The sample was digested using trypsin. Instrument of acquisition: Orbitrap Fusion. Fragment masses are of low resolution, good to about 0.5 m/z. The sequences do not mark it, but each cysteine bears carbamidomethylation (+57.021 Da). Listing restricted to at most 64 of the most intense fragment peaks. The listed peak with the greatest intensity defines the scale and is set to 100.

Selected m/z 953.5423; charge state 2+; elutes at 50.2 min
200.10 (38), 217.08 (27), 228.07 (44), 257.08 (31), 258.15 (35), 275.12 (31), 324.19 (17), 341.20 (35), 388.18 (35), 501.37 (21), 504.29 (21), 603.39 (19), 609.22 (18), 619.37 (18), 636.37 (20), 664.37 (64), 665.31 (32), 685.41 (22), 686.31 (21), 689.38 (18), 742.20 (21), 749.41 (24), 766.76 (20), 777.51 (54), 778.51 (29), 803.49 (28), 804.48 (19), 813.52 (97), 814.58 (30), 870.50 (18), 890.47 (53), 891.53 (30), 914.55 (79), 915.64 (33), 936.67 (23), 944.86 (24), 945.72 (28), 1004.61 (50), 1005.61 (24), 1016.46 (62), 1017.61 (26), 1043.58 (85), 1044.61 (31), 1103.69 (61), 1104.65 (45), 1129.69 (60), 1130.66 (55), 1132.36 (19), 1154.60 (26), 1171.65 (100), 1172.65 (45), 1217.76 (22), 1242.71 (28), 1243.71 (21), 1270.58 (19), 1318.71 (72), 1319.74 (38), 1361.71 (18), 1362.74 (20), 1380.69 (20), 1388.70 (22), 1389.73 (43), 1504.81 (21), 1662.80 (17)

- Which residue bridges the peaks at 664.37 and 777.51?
  The residue matching the gap of 113.14 is leucine or isoleucine (L/I), residue mass 113.08.

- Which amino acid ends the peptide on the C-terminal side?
  Lysine, written K.

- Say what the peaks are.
  664.37,b6
1016.46,y9
1103.69,b10
1129.69,y10
777.51,b7
890.47,b8
1004.61,b9
1104.65,b10 iso1
228.07,b2
200.10,a2
388.18,y3
341.20,b3
665.31,b6 iso1
257.08,y2-18
275.12,y2
891.53,b8 iso1
778.51,b7 iso1
1242.71,y11
803.49,y7
1017.61,y9 iso1
749.41,a7
1005.61,b9 iso1
944.86,precursor-18^2
1217.76,b11
1388.70,b13-17
501.37,y4
1243.71,y11 iso1
636.37,a6
1362.74,y12-17
689.38,y6
1361.71,y12-18
324.19,b3-17

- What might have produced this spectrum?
  NLLADHILNVNSTLLQK (confidence 99%)

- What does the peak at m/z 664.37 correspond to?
  m/z 664.37 = b6; the first 6 residues (NLLADH), charge 1+.